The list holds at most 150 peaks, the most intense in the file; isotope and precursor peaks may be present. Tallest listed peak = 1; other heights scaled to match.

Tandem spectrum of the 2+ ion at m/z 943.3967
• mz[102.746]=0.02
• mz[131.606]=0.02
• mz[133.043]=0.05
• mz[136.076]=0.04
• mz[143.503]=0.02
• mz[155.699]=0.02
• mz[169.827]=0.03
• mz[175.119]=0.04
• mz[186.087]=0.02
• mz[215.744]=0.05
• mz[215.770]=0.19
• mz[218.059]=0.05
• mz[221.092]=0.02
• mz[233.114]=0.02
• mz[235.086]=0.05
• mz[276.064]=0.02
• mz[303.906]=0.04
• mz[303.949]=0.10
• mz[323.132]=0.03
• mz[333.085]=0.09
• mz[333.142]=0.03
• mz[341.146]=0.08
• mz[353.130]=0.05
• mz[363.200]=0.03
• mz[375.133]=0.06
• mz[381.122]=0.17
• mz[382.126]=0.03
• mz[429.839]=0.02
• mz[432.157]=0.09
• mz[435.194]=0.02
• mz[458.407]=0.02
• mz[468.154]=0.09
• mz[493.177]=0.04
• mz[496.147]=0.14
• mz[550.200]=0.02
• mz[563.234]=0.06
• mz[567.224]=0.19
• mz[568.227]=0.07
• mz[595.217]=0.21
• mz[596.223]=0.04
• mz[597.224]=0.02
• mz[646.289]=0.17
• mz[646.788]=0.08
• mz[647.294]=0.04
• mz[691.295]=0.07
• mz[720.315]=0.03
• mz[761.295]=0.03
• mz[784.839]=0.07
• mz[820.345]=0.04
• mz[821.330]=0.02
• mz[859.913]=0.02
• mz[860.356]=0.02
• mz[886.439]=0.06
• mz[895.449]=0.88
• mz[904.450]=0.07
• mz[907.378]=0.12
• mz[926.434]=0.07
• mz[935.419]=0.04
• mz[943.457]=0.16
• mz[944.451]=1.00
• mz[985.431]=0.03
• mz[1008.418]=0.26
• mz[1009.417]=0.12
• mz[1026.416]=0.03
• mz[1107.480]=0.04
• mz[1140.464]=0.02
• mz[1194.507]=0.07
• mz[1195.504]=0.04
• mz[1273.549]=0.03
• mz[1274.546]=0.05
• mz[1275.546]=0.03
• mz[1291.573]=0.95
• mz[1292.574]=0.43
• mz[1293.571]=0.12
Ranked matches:
#1 VDC(+57.02)GYPSVTSEQC(+57.02)NNR, probability 0.99
Chemical formula: C74H116N24O30S2
Calculated monoisotopic mass: 1884.7731 Da
Explained intensity: 54%
Backbone bonds with an ion: 11 of 15
Protein match: Trefoil factor 3 (Tff3, Q62395)
Residues: 41-56
Species: Mus musculus
Neutral mass: 1884.779 Da
Residues whose order the peaks leave open: V1-C3, C13-N15
Interpreted peaks:
175.12 y1
563.23 y4
691.30 y5
820.35 y6
907.38 y7
1008.42 y8
1107.48 y9
1194.51 y10
1291.57 y11
646.29 y11^2
375.13 b3
432.16 b4
595.22 b5
1273.55 y11-H2O
1274.55 y11-NH3
761.30 b7-H2O
860.36 b8-H2O
567.22 a5
218.06 internal C(+57.02)G
221.09 internal GY
276.06 internal DC(+57.02)
333.09 internal DC(+57.02)G
381.12 internal C(+57.02)GY
496.15 internal DC(+57.02)GY
133.04 imm. C(cam)
136.08 imm. Y
382.13 internal C(+57.02)GY 13C
568.23 a5 13C
596.22 b5 13C
597.22 b5 13C2
646.79 y11^2 13C
647.29 y11^2 13C2
1009.42 y8 13C
1195.50 y10 13C
1275.55 y11-NH3 13C
1292.57 y11 13C
1293.57 y11 13C2

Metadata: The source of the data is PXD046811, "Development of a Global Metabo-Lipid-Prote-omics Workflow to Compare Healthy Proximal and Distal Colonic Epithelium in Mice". Species of origin: Mus musculus. The sample: genotype: wild type; health: healthy. The proteins had been digested by trypsin. The measurements used Q Exactive HF-X as the mass spectrometer and HCD for fragmentation.